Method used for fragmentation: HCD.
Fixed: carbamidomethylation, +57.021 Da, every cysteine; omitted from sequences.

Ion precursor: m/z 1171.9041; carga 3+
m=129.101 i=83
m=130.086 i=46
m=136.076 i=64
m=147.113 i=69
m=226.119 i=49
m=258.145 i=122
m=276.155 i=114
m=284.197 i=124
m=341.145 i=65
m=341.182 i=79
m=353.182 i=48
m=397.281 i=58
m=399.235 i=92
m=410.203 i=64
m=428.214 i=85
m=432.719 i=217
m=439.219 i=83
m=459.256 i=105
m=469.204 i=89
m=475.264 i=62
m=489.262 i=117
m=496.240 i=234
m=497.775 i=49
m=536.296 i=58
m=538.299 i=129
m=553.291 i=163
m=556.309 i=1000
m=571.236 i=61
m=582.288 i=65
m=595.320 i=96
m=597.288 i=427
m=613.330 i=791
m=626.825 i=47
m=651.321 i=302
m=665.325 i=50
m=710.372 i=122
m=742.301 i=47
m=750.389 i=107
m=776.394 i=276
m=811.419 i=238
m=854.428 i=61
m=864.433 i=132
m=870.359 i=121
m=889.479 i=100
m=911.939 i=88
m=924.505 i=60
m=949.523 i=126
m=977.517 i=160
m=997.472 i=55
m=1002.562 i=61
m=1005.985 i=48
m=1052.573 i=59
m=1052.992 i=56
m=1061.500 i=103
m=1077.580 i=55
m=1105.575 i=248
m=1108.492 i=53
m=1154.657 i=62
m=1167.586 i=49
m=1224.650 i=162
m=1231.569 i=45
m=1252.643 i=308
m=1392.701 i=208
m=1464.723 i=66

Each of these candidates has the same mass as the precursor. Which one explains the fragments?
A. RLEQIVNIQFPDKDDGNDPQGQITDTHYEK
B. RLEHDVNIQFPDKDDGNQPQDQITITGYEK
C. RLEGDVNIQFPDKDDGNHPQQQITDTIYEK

Choice B, RLEHDVNIQFPDKDDGNQPQDQITITGYEK.

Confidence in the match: almost certain
Fragment assignments:
y1-H2O 129.10
y1-NH3 130.09
Imm-Y 136.08
y1 147.11
internal QP 226.12
y2-H2O 258.15
y2 276.16
internal PQD 341.15
internal PDK 341.18
b3 399.24
b7 2+ 432.72
y3 439.22
internal QPQD 469.20
b8 2+ 489.26
y4 496.24
b4 536.30
b9 2+ 553.29
internal PDKDD 571.24
internal PQDQI 582.29
y5 597.29
b10 2+ 626.83
b5 651.32
y6 710.37
b6 750.39
y7 811.42
b14 2+ 854.43
b7 864.43
b15 2+ 911.94
y8 924.51
a8 949.52
b8 977.52
b17 2+ 997.47
b18-NH3 2+ 1052.99
b18 2+ 1061.50
a9 1077.58
b9 1105.58
y10 1167.59
a10 1224.65
b21 2+ 1231.57
b10 1252.64
y12 1392.70
b12 1464.72